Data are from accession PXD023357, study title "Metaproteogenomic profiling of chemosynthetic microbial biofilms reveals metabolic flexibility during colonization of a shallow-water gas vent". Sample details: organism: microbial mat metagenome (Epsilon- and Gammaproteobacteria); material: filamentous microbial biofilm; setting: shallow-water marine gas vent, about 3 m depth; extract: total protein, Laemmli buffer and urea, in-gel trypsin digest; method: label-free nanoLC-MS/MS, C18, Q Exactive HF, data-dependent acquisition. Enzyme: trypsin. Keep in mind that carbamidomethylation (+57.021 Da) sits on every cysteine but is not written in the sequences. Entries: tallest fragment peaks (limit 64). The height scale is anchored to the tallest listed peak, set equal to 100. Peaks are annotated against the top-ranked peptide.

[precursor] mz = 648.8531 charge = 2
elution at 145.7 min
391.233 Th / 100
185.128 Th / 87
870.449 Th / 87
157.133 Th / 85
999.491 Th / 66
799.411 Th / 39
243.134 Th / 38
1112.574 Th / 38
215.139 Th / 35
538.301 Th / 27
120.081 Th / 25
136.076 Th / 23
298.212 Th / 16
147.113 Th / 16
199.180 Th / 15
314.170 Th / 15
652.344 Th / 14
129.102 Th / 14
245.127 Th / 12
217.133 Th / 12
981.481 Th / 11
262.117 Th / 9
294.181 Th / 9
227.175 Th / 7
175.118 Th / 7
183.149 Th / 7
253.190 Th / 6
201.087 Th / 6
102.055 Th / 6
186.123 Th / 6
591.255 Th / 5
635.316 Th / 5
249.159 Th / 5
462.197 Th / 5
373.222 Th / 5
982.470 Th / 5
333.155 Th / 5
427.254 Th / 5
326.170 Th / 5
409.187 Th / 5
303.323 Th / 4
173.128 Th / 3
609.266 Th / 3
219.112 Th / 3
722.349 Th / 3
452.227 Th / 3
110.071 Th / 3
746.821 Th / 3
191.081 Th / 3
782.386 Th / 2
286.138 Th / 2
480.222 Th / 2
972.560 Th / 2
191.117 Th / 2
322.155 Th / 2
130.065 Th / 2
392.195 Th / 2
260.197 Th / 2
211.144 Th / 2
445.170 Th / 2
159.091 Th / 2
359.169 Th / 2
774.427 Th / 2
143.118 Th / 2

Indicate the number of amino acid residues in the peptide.
11 residues long.

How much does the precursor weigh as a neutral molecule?
1295.692 Da = 2 × (m/z − 1.00728).

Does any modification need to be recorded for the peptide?
Negative.

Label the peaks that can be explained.
391.23 [y3], 185.13 [b2], 870.45 [y7], 157.13 [a2], 999.49 [y8], 799.41 [y6], 243.13 [int LE], 1112.57 [y9], 215.14 [int LE-28], 538.30 [y4], 120.08 [immonium F], 298.21 [b3], 147.11 [y1], 199.18 [int LL-28], 314.17 [int LEA], 652.34 [y5], 129.10 [y1-18], 245.13 [int FP], 217.13 [int FP-28], 981.48 [y8-18], 262.12 [int FN], 294.18 [y2], 227.18 [int LL], 201.09 [int EA], 102.06 [immonium E], 635.32 [y5-17], 462.20 [int EAFN], 373.22 [y3-18], 982.47 [y8-17], 333.16 [int AFN], 427.25 [b4], 409.19 [int FNF], 219.11 [int AF], 782.39 [y6-17], 480.22 [int AFNF], 191.12 [int AF-28], 392.20 [int FPF], 359.17 [int NFP]

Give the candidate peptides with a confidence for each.
ALLEAFNFPFK
Conf.: 99%

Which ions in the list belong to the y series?
y1, y2, y3, y4, y5, y6, y7, y8 and y9.

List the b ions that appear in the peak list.
b2, b3 and b4.